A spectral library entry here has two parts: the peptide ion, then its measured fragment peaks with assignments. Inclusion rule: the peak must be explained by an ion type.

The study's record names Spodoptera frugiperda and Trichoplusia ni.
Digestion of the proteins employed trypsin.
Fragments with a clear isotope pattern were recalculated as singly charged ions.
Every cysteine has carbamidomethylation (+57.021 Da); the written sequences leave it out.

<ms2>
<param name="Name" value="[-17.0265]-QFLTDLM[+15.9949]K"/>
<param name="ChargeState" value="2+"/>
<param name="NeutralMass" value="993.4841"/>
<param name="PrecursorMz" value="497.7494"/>
<MZ>120.08 129.10 130.09 147.11 231.11 259.11 277.12 294.15 343.23 407.23 455.22 458.26 522.26 559.31 623.31</MZ>
<RelativeIntensity>0.54 0.10 0.05 0.14 0.50 0.07 0.09 0.26 0.08 0.25 0.10 0.25 0.46 0.36 1.00</RelativeIntensity>
<label>"immonium F" "y1-H2O+" "y1-NH3+" "y1+" "a2+" "b2+" "y2-NH3+" "y2+" "y3-CH4SO+" "y3+" "b4-H2O+" "y4-CH4SO+" "y4+" "y5-CH4SO+" "y5+"</label>
</ms2>
Match probability: 0.99

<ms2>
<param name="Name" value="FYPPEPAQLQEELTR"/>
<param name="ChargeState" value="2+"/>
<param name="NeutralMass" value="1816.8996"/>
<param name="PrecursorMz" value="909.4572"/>
<MZ>120.08 136.08 175.12 195.11 199.11 227.10 283.14 297.16 311.14 324.16 389.25 518.29 647.33 775.40 888.48 1016.54 1087.57 1184.63 1295.65 1313.67 1410.72 1507.78</MZ>
<RelativeIntensity>0.01 0.02 0.01 0.02 0.01 0.03 0.05 0.01 0.03 0.08 0.01 0.02 0.01 0.03 0.04 0.03 0.03 0.41 0.01 0.05 0.26 1.00</RelativeIntensity>
<label>"immonium F" "immonium Y" "y1+" "int PP" "int PE-CO" "int PE" "a2+" "int PAQ" "b2+" "int PPE" "y3+" "y4+" "y5+" "y6+" "y7+" "y8+" "y9+" "y10+" "y11-H2O+" "y11+" "y12+" "y13+"</label>
</ms2>
Match probability: 0.99